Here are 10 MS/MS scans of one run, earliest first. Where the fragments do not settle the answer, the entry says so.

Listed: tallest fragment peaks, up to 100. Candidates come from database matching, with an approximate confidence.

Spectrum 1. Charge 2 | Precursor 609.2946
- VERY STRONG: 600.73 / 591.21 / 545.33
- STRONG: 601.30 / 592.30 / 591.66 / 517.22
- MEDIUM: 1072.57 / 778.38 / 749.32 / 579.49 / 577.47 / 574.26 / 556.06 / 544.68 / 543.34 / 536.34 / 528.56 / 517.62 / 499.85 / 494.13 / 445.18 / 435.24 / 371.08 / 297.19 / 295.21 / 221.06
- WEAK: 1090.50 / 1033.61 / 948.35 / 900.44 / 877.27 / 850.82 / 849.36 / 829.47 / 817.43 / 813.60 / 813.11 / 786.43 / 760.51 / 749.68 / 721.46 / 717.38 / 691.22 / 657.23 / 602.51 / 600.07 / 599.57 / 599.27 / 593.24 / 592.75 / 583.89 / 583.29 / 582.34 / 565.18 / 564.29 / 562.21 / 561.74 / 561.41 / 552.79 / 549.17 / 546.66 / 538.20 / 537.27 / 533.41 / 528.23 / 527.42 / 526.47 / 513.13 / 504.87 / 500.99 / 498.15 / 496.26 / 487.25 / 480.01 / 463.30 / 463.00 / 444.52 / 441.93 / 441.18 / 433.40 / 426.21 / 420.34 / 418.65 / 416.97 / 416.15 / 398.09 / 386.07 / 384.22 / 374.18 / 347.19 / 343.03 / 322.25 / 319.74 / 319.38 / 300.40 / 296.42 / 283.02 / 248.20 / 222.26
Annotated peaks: none made
Possible peptides: no reliable match

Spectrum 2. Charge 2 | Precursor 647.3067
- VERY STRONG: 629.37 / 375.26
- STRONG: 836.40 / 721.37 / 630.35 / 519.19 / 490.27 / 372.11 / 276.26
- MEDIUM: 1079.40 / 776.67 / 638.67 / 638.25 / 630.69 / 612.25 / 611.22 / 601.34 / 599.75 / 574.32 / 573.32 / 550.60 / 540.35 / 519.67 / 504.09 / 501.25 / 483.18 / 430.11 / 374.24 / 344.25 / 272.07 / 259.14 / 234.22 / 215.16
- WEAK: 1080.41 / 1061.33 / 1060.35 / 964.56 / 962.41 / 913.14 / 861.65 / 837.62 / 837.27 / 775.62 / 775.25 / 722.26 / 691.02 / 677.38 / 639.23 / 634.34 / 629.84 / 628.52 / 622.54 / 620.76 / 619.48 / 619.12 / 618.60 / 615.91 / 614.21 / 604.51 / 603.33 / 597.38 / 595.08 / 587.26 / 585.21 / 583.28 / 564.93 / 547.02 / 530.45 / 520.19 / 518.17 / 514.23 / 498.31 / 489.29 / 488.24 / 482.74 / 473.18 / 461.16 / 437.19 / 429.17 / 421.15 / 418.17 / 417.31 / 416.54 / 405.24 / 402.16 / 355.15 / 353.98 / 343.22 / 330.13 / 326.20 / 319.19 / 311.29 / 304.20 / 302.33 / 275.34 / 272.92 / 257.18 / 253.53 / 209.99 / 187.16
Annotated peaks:
| m/z | ion |
|---|---|
| 234.22 | y2 +SK |
| 519.19 | y5 +GEV |
| 634.34 | y6 +D |
| 721.37 | y7 +S |
| 836.40 | y8 +D |
| 964.56 | y9 +K |
| 482.74 | y9^2 |
| 1079.40 | y10 +D |
| 540.35 | y10^2 |
| 215.16 | b2 +TL |
| 330.13 | b3 +D |
| 573.32 | b5 +KD |
| 775.25 | b7 +SD |
| 501.25 | y5-H2O |
| 187.16 | a2 |
| 302.33 | a3 |
| 638.25 | precursor-H2O^2 |
| 722.26 | y7+i |
| 837.27 | y8+i |
| 1080.41 | y10+i |
Possible peptides:
1) TLDKDSDGEVSK (probable, 95%)
Molecular formula: C52H88N14O24 | Monoisotopic mass: 1292.6096 Da | Bond coverage: 7 of 11 | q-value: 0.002

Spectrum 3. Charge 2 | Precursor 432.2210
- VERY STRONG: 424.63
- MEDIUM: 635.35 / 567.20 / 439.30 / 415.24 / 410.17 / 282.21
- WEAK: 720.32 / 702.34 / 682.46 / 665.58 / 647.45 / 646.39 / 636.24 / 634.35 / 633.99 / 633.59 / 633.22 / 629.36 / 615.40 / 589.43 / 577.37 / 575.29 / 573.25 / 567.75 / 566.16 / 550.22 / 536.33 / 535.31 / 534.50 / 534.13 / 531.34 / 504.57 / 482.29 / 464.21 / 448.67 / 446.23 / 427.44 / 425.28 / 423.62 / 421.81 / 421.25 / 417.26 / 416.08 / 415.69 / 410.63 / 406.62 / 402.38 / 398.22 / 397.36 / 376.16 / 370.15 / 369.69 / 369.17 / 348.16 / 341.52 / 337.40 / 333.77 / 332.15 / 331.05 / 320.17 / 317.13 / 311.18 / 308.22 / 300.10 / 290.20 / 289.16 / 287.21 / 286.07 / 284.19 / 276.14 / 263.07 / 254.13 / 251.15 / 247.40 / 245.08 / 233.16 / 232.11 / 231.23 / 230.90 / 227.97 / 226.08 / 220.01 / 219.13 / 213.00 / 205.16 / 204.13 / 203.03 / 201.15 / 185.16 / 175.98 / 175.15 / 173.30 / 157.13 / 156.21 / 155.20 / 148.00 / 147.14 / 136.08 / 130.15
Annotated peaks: none made
Possible peptides: none found

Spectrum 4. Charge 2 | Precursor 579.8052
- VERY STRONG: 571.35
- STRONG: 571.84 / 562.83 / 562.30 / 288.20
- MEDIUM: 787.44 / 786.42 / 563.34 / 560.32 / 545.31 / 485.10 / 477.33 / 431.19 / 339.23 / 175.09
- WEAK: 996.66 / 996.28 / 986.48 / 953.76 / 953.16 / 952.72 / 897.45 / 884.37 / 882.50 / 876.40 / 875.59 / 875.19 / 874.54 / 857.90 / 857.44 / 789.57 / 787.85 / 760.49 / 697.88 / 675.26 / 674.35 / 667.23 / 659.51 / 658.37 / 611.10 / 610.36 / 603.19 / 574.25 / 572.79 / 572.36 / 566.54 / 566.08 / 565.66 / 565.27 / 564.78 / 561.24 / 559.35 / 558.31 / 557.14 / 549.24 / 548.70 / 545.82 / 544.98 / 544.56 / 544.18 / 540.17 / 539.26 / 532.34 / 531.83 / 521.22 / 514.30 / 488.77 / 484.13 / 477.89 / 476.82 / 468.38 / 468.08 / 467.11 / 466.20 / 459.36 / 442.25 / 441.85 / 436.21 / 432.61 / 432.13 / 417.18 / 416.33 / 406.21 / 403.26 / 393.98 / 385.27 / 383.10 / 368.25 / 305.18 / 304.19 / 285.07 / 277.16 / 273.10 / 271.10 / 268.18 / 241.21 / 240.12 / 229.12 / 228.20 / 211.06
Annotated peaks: none made
Possible peptides: unassigned

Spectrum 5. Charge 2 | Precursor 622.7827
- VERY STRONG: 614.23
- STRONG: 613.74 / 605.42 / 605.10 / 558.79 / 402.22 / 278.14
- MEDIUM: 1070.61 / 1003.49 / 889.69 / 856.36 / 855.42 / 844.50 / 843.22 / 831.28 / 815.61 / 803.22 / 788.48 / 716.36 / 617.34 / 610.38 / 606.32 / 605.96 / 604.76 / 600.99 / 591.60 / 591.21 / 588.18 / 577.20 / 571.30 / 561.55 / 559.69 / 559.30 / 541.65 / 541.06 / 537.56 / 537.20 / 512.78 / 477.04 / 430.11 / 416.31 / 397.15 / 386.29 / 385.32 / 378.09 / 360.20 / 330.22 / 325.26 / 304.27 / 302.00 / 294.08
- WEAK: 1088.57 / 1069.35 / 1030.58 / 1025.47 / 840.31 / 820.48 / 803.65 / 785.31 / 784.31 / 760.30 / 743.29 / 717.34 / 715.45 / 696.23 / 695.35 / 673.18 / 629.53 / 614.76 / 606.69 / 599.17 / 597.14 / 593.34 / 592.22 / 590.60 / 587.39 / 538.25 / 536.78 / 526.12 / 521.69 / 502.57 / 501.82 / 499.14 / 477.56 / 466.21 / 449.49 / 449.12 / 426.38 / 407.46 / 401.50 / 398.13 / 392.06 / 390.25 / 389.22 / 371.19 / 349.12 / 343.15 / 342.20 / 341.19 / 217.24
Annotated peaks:
| m/z | ion |
|---|---|
| 402.22 | y3 +ARR |
| 820.48 | y7 |
| 278.14 | b3 +YGG |
| 599.17 | b6 +FSS |
| 843.22 | b8 +ED |
| 1070.61 | b10 +AR |
| 397.15 | a4 |
| 614.23 | precursor-H2O^2 |
Possible peptides:
1) YGGFSSEDARR (probable, 85%)
2) another sequence or form (outside chance, 15%)
Molecular formula: C52H77N17O19 | Monoisotopic mass: 1243.5582 Da | Bond coverage: 5 of 10 | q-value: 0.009

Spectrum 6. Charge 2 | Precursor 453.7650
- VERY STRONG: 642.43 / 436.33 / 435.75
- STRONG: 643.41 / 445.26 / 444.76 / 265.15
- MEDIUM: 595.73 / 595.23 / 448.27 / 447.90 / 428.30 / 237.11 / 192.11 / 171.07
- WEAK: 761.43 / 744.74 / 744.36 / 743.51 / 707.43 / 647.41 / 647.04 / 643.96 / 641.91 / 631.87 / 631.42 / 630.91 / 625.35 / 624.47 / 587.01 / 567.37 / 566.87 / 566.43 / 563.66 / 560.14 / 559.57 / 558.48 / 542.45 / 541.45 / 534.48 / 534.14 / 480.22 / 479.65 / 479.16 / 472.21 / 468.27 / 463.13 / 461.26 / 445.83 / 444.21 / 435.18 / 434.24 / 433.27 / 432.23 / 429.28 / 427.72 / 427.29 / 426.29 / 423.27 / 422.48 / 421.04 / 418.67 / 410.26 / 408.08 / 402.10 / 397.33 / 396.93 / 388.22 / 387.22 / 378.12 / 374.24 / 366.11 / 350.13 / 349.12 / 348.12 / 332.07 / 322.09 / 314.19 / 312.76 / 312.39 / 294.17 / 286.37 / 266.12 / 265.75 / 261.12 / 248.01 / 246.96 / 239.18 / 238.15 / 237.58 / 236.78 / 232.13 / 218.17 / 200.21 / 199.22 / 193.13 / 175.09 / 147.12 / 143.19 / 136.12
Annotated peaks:
| m/z | ion |
|---|---|
| 147.12 | y1 +K |
| 428.30 | y4 +PIA |
| 541.45 | y5 +I |
| 642.43 | y6 +T |
| 743.51 | y7 +T |
| 265.15 | b2 +YT |
| 366.11 | b3 +T |
| 624.47 | y6-H2O |
| 348.12 | b3-H2O |
| 461.26 | b4-H2O |
| 237.11 | a2 |
| 445.26 | precursor-H2O^2 |
| 429.28 | y4+i |
| 542.45 | y5+i |
| 643.41 | y6+i |
| 744.36 | y7+i |
Possible peptides:
1) YTTIPIAK (probable, 90%)
Molecular formula: C43H71N9O12 | Monoisotopic mass: 905.5222 Da | Bond coverage: 5 of 7 | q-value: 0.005

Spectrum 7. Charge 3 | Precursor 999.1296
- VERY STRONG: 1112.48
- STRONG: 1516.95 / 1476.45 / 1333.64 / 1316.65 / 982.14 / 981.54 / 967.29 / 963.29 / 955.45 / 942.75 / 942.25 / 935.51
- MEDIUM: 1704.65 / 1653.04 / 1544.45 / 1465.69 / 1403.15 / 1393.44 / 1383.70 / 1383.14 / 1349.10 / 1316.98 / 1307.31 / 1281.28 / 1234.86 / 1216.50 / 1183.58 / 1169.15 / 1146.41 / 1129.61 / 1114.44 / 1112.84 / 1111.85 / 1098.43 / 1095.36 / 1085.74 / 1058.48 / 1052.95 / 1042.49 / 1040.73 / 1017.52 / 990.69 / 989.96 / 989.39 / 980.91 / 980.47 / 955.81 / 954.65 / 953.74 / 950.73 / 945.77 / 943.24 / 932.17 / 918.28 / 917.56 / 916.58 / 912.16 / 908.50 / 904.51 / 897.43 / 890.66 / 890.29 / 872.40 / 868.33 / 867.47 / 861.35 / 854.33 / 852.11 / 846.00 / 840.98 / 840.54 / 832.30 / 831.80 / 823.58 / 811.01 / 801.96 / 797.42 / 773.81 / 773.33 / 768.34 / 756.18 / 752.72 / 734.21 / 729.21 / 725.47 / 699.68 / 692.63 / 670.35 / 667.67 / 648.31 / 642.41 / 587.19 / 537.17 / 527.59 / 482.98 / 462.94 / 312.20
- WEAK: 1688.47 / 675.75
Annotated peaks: none made
Possible peptides: no peptide assigned

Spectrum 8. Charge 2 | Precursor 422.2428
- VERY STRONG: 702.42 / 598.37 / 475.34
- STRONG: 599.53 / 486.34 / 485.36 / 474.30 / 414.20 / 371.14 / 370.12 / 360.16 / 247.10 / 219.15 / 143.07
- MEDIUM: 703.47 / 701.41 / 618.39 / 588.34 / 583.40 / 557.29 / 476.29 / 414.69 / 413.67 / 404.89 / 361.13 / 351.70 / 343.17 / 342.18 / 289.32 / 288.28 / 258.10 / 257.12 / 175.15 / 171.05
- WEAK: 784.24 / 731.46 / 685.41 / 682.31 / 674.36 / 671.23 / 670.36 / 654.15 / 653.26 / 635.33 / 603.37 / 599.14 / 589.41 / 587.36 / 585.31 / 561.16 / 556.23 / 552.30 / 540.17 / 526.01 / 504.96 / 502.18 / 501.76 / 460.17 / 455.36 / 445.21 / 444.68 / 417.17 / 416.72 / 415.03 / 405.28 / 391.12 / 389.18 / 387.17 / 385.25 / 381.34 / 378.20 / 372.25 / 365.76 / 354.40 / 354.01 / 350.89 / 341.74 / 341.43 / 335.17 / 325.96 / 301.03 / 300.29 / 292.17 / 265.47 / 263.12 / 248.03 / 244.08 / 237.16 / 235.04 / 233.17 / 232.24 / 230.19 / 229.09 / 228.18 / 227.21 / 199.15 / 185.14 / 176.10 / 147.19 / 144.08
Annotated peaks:
| m/z | ion |
|---|---|
| 175.15 | y1 +R |
| 288.28 | y2 +L |
| 474.30 | y3 +W |
| 587.36 | y4 +L |
| 701.41 | y5 +N |
| 143.07 | b2 +AA |
| 257.12 | b3 +N |
| 370.12 | b4 +L |
| 556.23 | b5 +W |
| 414.20 | precursor-NH3^2 |
Possible peptides:
1) AANLWLR (probable, 85%)
2) another sequence or form (outside chance, 15%)
Molecular formula: C39H62N12O9 | Monoisotopic mass: 842.4763 Da | Bond coverage: 5 of 6 | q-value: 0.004

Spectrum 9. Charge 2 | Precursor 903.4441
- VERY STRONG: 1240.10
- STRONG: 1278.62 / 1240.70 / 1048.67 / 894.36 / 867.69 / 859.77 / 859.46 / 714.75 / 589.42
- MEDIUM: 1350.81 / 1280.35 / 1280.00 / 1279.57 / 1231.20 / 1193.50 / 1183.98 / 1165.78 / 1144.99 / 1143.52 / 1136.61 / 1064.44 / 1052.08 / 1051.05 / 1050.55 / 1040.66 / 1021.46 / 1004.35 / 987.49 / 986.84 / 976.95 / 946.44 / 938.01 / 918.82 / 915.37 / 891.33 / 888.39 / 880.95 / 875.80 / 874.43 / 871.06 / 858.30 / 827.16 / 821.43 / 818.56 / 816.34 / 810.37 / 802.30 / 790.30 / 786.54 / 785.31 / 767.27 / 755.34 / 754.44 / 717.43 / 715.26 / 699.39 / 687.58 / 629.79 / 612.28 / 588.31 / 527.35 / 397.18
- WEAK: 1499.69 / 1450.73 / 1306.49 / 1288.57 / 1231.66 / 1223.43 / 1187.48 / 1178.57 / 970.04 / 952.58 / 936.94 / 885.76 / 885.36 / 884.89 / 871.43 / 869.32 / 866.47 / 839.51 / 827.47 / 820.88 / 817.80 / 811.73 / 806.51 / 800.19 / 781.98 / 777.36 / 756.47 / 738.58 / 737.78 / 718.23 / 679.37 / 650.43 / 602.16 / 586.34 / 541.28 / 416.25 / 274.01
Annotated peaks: none made
Possible peptides: no reliable match

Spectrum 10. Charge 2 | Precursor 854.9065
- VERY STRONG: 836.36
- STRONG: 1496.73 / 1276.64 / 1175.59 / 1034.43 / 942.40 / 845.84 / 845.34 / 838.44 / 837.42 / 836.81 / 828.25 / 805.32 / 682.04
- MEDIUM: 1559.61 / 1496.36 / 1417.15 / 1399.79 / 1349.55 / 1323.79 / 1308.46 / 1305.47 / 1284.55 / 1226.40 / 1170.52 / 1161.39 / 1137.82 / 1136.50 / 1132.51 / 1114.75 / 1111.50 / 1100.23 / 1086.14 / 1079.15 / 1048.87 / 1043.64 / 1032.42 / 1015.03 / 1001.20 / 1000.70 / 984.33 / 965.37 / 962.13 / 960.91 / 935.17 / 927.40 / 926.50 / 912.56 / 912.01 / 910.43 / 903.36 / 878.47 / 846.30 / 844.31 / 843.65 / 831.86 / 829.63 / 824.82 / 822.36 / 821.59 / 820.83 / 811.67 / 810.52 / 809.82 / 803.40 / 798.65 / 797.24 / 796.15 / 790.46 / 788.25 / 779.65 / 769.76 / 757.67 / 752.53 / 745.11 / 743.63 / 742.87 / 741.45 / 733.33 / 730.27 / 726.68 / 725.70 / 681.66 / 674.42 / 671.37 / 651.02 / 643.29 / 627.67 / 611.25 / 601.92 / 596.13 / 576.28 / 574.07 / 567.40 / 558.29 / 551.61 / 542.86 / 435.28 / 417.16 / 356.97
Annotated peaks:
| m/z | ion |
|---|---|
| 752.53 | y6 |
| 1161.39 | y9 +MDY |
| 1276.64 | y10 +D |
| 1496.73 | y12 +GY |
| 805.32 | y13^2 +I |
| 1284.55 | b11 |
| 1399.79 | b12 +D |
| 845.84 | precursor-H2O^2 |
Possible peptides:
1) VIGYDMDYTLIDYK (uncertain, 55%)
2) another sequence or form (uncertain, 45%)

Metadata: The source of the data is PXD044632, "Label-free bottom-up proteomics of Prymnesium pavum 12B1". The sample was prepared from Prymnesium parvum. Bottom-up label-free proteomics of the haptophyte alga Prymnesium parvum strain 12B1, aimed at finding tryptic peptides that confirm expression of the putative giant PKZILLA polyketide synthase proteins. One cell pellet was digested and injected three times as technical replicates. Lyophilized cells lysed in urea/SDS buffer, sonicated, reduced (DTT), alkylated (IAA), trypsin digested; nanoLC C18 (150 mm) 183-min gradient, Orbitrap Fusion positive mode, data-dependent HCD with ion-trap MS2. Sample conditions: strain: 12B1; material: lyophilized cell pellet; extract: tryptic peptides (urea/SDS lysate). The sample was digested using trypsin. Instrument and fragmentation method: Orbitrap Fusion, CID. Low-resolution MS/MS; allow 0.5 m/z on fragment masses.